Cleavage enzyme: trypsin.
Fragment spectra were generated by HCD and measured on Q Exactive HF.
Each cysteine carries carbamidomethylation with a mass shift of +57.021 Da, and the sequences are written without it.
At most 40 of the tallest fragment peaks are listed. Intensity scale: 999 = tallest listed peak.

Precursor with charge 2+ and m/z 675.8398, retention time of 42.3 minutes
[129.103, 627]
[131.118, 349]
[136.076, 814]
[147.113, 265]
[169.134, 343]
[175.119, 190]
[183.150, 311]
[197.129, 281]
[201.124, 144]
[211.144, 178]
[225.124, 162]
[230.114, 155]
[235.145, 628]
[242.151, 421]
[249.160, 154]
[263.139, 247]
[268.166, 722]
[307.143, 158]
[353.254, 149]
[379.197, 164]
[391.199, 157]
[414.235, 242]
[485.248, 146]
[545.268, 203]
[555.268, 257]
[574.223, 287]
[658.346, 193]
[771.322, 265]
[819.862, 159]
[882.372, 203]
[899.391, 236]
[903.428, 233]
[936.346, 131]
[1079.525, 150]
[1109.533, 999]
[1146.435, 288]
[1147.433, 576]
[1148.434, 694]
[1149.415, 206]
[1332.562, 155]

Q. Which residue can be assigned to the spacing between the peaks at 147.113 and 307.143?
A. Observed difference: 160.030. Matching residue: cysteine (C) with carbamidomethylation. Residue mass: 160.031.

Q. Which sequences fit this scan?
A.
  IQPIQFTTDCK (prob. 99%)

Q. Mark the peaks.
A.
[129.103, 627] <y1-H2O>
[131.118, 349] <none>
[136.076, 814] <none>
[147.113, 265] <y1>
[169.134, 343] <none>
[175.119, 190] <none>
[183.150, 311] <none>
[197.129, 281] <none>
[201.124, 144] <none>
[211.144, 178] <none>
[225.124, 162] <b2-NH3>
[230.114, 155] <none>
[235.145, 628] <none>
[242.151, 421] <b2>
[249.160, 154] <none>
[263.139, 247] <none>
[268.166, 722] <none>
[307.143, 158] <y2>
[353.254, 149] <none>
[379.197, 164] <none>
[391.199, 157] <none>
[414.235, 242] <none>
[485.248, 146] <none>
[545.268, 203] <none>
[555.268, 257] <y9(2+)>
[574.223, 287] <none>
[658.346, 193] <none>
[771.322, 265] <y6>
[819.862, 159] <none>
[882.372, 203] <y7-NH3>
[899.391, 236] <y7>
[903.428, 233] <none>
[936.346, 131] <none>
[1079.525, 150] <none>
[1109.533, 999] <y9>
[1146.435, 288] <none>
[1147.433, 576] <none>
[1148.434, 694] <none>
[1149.415, 206] <none>
[1332.562, 155] <none>

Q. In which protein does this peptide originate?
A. Uncharacterized protein LOC767682 (sb:cb283, Q08CQ0), residues 5 to 15.